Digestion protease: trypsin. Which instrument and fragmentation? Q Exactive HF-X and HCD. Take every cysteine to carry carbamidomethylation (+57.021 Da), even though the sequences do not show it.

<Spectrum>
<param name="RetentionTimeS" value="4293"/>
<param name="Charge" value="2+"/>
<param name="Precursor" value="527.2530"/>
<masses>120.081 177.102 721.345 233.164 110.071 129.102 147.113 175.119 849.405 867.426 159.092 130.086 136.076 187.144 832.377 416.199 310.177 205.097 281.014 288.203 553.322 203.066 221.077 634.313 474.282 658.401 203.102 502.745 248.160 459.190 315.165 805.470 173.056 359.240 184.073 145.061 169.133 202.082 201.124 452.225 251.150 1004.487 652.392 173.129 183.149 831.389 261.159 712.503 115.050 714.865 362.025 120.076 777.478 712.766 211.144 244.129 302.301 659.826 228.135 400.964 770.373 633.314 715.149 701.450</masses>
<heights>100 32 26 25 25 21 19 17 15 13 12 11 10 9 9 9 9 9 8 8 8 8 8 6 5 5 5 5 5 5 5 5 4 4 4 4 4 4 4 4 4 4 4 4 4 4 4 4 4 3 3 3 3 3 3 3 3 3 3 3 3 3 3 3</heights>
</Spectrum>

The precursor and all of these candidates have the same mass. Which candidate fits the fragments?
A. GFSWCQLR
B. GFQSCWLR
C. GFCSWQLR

Option B, GFQSCWLR. Matches (b and y ions) = 4 for A, 7 for B and 4 for C.

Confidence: 0.99
Peaks accounted for:
  175.12 y1
  288.20 y2
  474.28 y3
  634.31 y4
  721.35 y5
  849.41 y6
  205.10 b2
  831.39 y6-H2O
  832.38 y6-NH3
  416.20 y6-H2O²⁺
  177.10 a2
  120.08 imm. F
  159.09 imm. W